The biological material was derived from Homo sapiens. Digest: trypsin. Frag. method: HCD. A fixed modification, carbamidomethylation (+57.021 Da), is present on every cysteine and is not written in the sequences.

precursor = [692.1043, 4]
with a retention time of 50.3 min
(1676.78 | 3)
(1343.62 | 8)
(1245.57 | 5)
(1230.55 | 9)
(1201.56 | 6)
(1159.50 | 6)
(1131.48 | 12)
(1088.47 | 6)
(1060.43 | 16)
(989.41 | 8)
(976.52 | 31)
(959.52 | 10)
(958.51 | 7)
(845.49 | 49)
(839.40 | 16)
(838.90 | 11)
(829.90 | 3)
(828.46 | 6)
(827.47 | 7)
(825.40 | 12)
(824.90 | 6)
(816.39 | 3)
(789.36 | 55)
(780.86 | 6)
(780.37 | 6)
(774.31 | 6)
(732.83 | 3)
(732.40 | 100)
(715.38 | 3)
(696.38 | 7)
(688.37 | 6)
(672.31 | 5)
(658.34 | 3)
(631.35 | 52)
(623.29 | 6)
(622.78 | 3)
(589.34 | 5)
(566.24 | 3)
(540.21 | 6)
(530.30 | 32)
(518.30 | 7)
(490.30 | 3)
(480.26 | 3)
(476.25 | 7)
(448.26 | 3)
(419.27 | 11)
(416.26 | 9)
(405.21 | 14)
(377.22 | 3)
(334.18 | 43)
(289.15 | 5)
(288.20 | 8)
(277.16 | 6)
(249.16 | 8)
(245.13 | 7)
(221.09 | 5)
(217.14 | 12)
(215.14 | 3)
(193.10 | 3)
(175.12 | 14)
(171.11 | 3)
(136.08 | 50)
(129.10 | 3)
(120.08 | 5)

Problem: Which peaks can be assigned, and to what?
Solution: y1 = 175.12 | y2 = 288.20 | y3 = 416.26 | y4 = 530.30 | y5 = 631.35 | y6 = 732.40 | y7 = 845.49 | y8 = 976.52 | b2 = 171.11 | b3 = 334.18 | b5 = 518.30 | b6 = 589.34 | b15²⁺ = 789.36 | b16 = 1676.78 | b16²⁺ = 838.90 | y6-NH3 = 715.38 | y7-H2O = 827.47 | y7-NH3 = 828.46 | y8-H2O = 958.51 | b15-H2O²⁺ = 780.37 | b15-NH3²⁺ = 780.86 | b16-H2O²⁺ = 829.90 | a5 = 490.30 | internal GY-CO = 193.10 | internal LT = 215.14 | internal IM-CO = 217.14 | internal GY = 221.09 | internal IM = 245.13 | internal YL-CO = 249.16 | internal YL = 277.16 | internal GYLA = 405.21 | imm. F = 120.08 | imm. Y = 136.08 | b16²⁺ iso1 = 839.40

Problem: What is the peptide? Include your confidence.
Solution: IGYLAASQSFHEGTDVIMLTTNQIR
Confidence: 98%

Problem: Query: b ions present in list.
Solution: b2, b3, b5, b6, b15 and b16.

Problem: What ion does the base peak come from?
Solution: m/z 732.40 is labelled y6, which refers to the last 6 residues (TTNQIR), charge 1+.

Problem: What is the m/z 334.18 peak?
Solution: m/z 334.18, ion b3, the first 3 residues (IGY), charge 1+.

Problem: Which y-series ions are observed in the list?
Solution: y1, y2, y3, y4, y5, y6, y7 and y8.